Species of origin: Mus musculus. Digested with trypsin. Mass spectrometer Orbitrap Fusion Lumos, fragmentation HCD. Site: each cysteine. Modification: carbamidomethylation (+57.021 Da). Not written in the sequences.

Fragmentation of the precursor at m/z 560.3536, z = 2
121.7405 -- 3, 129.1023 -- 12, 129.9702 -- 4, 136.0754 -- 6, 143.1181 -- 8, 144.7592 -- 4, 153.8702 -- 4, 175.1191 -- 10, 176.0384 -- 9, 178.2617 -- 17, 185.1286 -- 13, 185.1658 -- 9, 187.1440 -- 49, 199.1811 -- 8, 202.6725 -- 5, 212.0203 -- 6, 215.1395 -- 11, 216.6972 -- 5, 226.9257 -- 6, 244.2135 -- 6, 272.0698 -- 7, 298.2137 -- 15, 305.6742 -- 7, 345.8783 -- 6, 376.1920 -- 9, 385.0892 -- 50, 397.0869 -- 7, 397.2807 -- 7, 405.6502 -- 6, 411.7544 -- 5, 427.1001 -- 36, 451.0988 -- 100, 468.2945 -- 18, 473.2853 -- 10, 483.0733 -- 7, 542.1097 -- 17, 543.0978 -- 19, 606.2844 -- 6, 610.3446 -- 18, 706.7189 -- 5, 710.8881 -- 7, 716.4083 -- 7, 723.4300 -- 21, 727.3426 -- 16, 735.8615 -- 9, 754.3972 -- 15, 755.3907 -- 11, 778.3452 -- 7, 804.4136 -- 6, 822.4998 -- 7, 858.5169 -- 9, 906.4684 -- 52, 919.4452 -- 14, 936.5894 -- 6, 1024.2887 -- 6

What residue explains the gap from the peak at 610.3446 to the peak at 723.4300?
The spacing of 113.0854 matches leucine or isoleucine (L/I), whose residue mass is 113.0841.

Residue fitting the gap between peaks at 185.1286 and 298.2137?
A residue mass of 113.0841, that of leucine or isoleucine (L/I), matches the observed gap of 113.0851.

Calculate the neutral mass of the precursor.
From (m/z − 1.00728) × 2 we get 1118.693 Da.

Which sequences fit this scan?
LALVLHQLGR
Chance of being right: 99%
Competing matches: none

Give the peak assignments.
{"175.1191": "y1", "473.2853": "y4", "610.3446": "y5", "305.6742": "y5 2+", "723.4300": "y6", "822.4998": "y7", "411.7544": "y7 2+", "468.2945": "y8 2+", "185.1286": "b2", "298.2137": "b3", "397.2807": "b4"}

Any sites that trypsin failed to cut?
None present.

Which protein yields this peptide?
Tetratricopeptide repeat protein 7B (Ttc7b, E9Q6P5), residues 770 to 779.

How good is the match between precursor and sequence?
That is an error of +0.2 ppm, since the calculated m/z is 560.3535.

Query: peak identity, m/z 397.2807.
The identity of the m/z 397.2807 peak is b4: the first 4 residues (LALV), charge 1+.